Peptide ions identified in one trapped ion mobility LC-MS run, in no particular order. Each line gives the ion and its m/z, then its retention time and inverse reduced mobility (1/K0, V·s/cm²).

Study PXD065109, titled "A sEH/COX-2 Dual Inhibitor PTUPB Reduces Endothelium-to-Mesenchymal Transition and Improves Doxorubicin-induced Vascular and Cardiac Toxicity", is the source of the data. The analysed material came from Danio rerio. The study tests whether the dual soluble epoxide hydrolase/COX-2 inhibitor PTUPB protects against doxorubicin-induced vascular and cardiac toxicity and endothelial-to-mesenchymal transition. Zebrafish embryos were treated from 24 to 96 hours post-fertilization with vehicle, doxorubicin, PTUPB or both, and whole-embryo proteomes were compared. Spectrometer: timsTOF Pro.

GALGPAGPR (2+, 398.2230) RT 23.1 min; 1/K0 = 0.745
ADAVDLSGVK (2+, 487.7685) RT 57.3 min; 1/K0 = 0.782
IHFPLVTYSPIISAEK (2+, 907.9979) RT 69.7 min; 1/K0 = 1.102
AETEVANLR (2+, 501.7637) RT 25.2 min; 1/K0 = 0.810
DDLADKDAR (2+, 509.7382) RT 17.0 min; 1/K0 = 0.815
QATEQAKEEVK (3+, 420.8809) RT 17.1 min; 1/K0 = 0.715
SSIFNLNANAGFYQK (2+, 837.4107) RT 67.3 min; 1/K0 = 1.065
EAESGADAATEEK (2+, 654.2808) RT 17.6 min; 1/K0 = 0.893
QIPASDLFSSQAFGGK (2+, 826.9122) RT 67.1 min; 1/K0 = 1.017
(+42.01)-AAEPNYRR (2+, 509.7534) RT 21.2 min; 1/K0 = 0.824
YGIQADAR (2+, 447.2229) RT 23.4 min; 1/K0 = 0.774
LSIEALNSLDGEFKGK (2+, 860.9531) RT 68.0 min; 1/K0 = 1.101
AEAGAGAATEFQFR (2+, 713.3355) RT 66.6 min; 1/K0 = 0.969
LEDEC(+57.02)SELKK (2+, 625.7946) RT 21.4 min; 1/K0 = 0.897
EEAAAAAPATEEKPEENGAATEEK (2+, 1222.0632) RT 60.8 min; 1/K0 = 1.218
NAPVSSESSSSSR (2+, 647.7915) RT 16.8 min; 1/K0 = 0.879
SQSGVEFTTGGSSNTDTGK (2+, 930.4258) RT 53.7 min; 1/K0 = 1.061
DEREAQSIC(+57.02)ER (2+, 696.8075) RT 20.5 min; 1/K0 = 0.926
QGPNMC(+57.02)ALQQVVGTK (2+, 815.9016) RT 64.7 min; 1/K0 = 1.024
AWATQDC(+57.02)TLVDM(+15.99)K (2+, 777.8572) RT 59.3 min; 1/K0 = 0.999
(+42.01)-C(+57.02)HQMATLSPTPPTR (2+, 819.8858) RT 63.4 min; 1/K0 = 1.033
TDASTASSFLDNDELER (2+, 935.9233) RT 61.5 min; 1/K0 = 1.077
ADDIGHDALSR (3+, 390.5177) RT 23.8 min; 1/K0 = 0.723
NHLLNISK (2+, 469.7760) RT 58.8 min; 1/K0 = 0.786
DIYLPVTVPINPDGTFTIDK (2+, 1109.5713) RT 67.5 min; 1/K0 = 1.193
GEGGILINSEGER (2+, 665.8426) RT 60.0 min; 1/K0 = 0.898
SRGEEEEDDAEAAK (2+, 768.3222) RT 17.5 min; 1/K0 = 0.984
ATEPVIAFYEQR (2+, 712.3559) RT 67.1 min; 1/K0 = 0.953
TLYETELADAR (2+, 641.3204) RT 61.5 min; 1/K0 = 0.928
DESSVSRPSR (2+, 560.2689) RT 16.9 min; 1/K0 = 0.815
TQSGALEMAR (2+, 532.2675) RT 25.4 min; 1/K0 = 0.805
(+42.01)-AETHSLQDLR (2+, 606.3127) RT 58.8 min; 1/K0 = 0.917
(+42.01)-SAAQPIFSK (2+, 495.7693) RT 44.4 min; 1/K0 = 0.818
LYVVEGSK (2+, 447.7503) RT 26.2 min; 1/K0 = 0.808
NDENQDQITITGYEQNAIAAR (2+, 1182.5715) RT 58.3 min; 1/K0 = 1.205
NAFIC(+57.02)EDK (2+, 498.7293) RT 25.9 min; 1/K0 = 0.784
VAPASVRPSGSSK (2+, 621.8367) RT 19.4 min; 1/K0 = 0.909
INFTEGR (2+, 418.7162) RT 26.4 min; 1/K0 = 0.764
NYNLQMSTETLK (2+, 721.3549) RT 61.8 min; 1/K0 = 0.941
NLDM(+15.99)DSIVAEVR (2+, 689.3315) RT 64.2 min; 1/K0 = 0.923
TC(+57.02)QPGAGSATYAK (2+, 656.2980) RT 20.8 min; 1/K0 = 0.933
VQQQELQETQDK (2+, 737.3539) RT 21.0 min; 1/K0 = 0.956
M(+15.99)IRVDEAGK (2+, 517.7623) RT 20.7 min; 1/K0 = 0.837
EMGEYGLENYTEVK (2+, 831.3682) RT 63.2 min; 1/K0 = 1.022
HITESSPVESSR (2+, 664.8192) RT 20.9 min; 1/K0 = 0.902
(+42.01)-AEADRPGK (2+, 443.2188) RT 16.9 min; 1/K0 = 0.750
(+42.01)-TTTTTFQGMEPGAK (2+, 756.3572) RT 42.8 min; 1/K0 = 1.016
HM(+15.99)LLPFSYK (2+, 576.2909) RT 68.8 min; 1/K0 = 0.865
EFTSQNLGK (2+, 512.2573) RT 24.7 min; 1/K0 = 0.819